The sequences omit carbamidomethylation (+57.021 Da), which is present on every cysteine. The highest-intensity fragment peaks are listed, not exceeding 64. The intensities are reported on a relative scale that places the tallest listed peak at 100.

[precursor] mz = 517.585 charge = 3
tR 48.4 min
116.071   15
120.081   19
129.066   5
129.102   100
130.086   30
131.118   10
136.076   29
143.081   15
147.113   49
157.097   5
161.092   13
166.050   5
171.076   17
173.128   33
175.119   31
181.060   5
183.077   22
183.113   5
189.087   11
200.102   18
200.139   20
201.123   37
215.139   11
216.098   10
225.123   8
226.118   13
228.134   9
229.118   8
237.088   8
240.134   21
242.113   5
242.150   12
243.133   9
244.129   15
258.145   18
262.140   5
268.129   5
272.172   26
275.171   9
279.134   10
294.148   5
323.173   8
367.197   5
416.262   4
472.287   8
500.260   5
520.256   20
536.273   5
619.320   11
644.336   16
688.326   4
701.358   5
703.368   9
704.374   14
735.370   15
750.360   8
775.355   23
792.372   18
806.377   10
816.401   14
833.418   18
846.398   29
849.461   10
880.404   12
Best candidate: AQDLDKTQDELM(+15.99)K (0.90)
Mods: oxidation on M12
Monoisotopic mass: 1549.7294 Da
Explained intensity: 25%
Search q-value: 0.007
Measured neutral mass: 1549.733 Da
Order not fixed by the main ion series: A1-Q2, D3-K6, T7-D9, E10-L11
Peak identities:
- y1, 147.113
- y2, 294.148
- y4, 536.273
- y7, 880.404
- b2, 200.102
- y1-H2O, 129.102
- y1-NH3, 130.086
- b2-NH3, 183.077

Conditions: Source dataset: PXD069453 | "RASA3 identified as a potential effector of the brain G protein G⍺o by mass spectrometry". The sample analysed here came from Mus musculus. Whole brain lysate pretreated with GDP or GTPγS; anti-Gαo or control IgG crosslinked-bead IP; short SDS-PAGE gel plug, in-gel trypsin digestion; nanoACQUITY UPLC C18, Q Exactive Plus DDA HCD. Sample conditions: material: whole brain lysate immunoprecipitate; treatment: control IgG IP; extract: gel plug in-gel tryptic digest. The peptides come from proteins digested with trypsin. Recorded on Q Exactive Plus.